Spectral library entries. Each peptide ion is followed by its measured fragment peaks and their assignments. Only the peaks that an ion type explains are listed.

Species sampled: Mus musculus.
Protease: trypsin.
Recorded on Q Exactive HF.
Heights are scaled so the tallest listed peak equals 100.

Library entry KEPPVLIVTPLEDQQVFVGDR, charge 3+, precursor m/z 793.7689
169.134|6 = internal PV-CO
175.119|35 = y1
183.149|30 = internal PL-CO
197.129|5 = internal PV
211.144|18 = internal PL
240.135|9 = b2-H2O
244.093|7 = internal DQ
247.145|5 = internal VF
258.145|6 = b2
294.181|25 = internal PPV
310.213|10 = internal PVL
312.191|6 = internal TPL
330.139|8 = y3-NH3
340.187|15 = internal PLE
347.167|44 = y3
372.151|5 = internal DQQ
407.265|42 = internal PPVL
446.235|31 = y4
455.214|21 = internal PLED
520.350|39 = internal PPVLI
551.320|20 = b5
576.280|5 = y5-NH3
583.274|9 = internal PLEDQ
593.304|100 = y5
619.418|29 = internal PPVLIV
664.403|79 = b6
692.373|78 = y6
701.852|8 = y12++
711.330|12 = internal PLEDQQ
777.487|77 = b7
803.405|16 = y7-NH3
820.431|49 = y7
858.542|5 = b8-H2O
876.557|30 = b8
931.460|39 = y8-NH3
948.490|34 = y8
959.595|24 = b9-H2O
977.604|48 = b9
1046.482|7 = y9-NH3
1063.518|61 = y9
1187.742|8 = b11
1192.558|62 = y10
1305.639|24 = y11
1316.775|5 = b12
1385.678|7 = y12-NH3
1402.699|92 = y12
1503.738|13 = y13
Chance of being right: 99%

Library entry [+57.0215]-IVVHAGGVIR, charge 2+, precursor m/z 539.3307
86.097|17 = immonium L/I
110.072|16 = immonium H
143.118|100 = a1
171.113|1 = b1
175.119|12 = y1
209.104|6 = internal HA
209.140|5 = internal VH-CO
237.136|6 = internal VH
242.187|63 = a2
270.182|25 = b2
271.181|1 = y2-NH3
285.159|2 = internal AGGV
288.202|1 = y2
308.173|2 = internal VHA
327.205|1 = internal GGVI
369.249|4 = b3
404.745|4 = y8++
501.316|23 = y5
572.351|45 = y6
692.386|3 = y7-NH3
709.411|89 = y7
790.467|2 = b8
808.480|66 = y8
907.546|14 = y9
Chance of being right: 85%